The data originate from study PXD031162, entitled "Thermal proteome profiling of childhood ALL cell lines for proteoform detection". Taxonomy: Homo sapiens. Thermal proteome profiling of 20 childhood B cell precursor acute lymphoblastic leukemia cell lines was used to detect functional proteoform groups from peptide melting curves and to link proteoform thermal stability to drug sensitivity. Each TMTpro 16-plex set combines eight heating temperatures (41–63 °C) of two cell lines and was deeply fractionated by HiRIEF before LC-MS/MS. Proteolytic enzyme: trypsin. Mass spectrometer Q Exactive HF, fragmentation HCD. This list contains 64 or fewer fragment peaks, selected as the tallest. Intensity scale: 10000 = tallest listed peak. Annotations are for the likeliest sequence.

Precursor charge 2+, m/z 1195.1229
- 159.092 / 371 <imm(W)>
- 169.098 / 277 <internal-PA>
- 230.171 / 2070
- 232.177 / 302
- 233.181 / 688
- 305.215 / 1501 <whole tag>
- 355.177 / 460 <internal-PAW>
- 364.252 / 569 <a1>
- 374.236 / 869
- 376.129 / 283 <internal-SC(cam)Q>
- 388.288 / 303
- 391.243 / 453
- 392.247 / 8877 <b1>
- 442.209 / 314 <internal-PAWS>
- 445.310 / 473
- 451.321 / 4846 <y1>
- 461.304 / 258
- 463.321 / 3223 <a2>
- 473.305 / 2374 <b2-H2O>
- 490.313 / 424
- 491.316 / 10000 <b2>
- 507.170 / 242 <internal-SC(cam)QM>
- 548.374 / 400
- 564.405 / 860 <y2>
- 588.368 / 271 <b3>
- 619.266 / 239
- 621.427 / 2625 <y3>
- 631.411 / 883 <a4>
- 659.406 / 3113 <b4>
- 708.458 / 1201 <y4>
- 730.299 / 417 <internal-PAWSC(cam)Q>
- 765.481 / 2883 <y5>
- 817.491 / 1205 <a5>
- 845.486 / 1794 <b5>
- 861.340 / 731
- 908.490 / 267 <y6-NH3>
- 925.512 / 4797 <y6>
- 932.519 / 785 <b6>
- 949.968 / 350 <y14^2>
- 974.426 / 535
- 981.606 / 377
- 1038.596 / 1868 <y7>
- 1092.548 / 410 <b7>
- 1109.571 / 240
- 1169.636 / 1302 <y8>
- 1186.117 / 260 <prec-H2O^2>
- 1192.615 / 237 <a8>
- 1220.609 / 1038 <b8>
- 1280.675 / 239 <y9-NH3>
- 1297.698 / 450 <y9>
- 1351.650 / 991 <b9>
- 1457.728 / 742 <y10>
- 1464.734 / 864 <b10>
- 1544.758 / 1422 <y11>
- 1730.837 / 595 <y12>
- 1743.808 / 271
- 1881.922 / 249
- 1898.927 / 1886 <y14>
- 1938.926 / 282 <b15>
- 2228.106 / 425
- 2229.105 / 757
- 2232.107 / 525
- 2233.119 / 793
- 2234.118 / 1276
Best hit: (tmtpro)-SVPAWSC(cam)QMIC(cam)GSGLK(tmtpro)
ID confidence: 99%
Chemical formula: C91[13C]14H171N23[15N]4O29S3
Monoisotopic mass: 2388.2249 Da
Mass error: +2.6 ppm
Share of listed intensity explained: 84%
Protein: Acetyl-CoA acetyltransferase, cytosolic (ACAT2, Q9BWD1)
Location: 82-97
Measured neutral mass: 2388.231 Da
Order taken from the database: none